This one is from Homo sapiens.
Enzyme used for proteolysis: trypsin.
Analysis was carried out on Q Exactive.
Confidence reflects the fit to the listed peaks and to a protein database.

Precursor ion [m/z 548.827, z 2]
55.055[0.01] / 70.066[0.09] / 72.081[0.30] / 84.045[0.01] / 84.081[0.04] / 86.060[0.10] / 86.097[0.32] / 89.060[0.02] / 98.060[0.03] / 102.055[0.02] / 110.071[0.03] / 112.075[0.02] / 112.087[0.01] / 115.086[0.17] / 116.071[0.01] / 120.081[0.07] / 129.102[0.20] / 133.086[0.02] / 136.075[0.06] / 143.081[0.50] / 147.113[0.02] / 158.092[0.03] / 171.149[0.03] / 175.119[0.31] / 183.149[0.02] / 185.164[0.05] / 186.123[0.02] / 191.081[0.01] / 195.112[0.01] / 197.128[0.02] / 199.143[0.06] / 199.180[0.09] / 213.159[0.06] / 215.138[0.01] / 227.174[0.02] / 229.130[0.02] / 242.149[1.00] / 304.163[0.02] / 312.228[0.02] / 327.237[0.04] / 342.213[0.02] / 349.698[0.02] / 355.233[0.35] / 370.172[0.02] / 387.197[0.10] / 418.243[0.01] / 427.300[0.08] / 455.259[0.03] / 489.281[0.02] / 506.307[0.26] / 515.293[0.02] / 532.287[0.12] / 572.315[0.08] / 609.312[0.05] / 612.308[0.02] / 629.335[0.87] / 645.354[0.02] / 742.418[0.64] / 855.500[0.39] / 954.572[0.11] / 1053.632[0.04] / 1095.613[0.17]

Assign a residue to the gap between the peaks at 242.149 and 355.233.
A gap of 113.084 fits leucine or isoleucine (L/I), residue mass 113.084.

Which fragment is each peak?
| m/z | ion |
|---|---|
| 70.07 | Imm-P |
| 72.08 | Imm-V |
| 84.08 | Imm-K-NH3 |
| 86.10 | Imm-L/I |
| 112.09 | Imm-R-NH3 |
| 115.09 | a1 |
| 143.08 | b1 |
| 158.09 | y1-NH3 |
| 175.12 | y1 |
| 185.16 | VL-CO internal |
| 186.12 | GK internal |
| 199.18 | LI-CO internal |
| 213.16 | VL internal |
| 227.17 | LI internal |
| 242.15 | b2 |
| 327.24 | a3 |
| 355.23 | b3 |
| 370.17 | y3-NH3 |
| 387.20 | y3 |
| 515.29 | y4 |
| 572.32 | y5 |
| 612.31 | y6-NH3 |
| 629.34 | y6 |
| 742.42 | y7 |
| 855.50 | y8 |
| 954.57 | y9 |

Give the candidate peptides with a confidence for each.
[+43.0058]-VVLIGGKPDR (90%)

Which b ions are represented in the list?
b1, b2 and b3.

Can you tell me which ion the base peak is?
At m/z 242.149 the ion is b2, which denotes the first 2 residues (VV), charge 1+.

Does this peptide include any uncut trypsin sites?
There are none.

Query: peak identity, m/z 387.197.
Identity of m/z 387.197: y3 - the last 3 residues (PDR), charge 1+.